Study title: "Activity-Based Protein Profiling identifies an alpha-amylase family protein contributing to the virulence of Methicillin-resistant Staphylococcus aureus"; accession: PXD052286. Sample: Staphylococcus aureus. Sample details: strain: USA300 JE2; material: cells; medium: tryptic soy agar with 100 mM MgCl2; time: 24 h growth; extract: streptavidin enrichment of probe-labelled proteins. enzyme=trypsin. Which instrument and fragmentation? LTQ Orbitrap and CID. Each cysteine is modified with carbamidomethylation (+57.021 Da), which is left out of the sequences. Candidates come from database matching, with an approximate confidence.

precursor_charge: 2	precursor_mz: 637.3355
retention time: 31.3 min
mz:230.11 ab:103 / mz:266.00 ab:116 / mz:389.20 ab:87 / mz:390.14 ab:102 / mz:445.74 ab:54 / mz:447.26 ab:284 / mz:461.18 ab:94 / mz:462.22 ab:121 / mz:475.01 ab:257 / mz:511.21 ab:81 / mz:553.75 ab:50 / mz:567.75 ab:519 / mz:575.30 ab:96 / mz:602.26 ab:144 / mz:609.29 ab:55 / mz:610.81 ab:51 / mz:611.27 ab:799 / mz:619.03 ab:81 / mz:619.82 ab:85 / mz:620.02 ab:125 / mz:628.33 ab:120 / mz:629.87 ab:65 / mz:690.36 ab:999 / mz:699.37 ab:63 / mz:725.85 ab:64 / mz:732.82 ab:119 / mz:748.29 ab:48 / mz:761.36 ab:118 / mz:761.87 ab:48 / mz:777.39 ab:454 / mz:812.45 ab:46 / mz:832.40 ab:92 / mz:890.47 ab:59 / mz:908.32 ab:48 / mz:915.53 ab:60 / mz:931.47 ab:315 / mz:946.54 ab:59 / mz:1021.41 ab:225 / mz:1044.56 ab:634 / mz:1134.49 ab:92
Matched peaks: 462.22: y4, 575.30: y5, 931.47: y8, 1044.56: y9, 230.11: b2, 699.37: b6, 812.45: b7, 628.33: precursor-H2O^2
Top hit: TQIDQIIDEAK
How sure: probable
Runners-up: nothing close
Elemental formula: C54H92N14O21; Calculated monoisotopic mass: 1272.6561 Da; Precursor mass error: +0.2 ppm; Intensity explained: 21%; Observed mass: 1272.656 Da; Residues whose order the peaks leave open: T1-Q2, D4-I6, D8-K11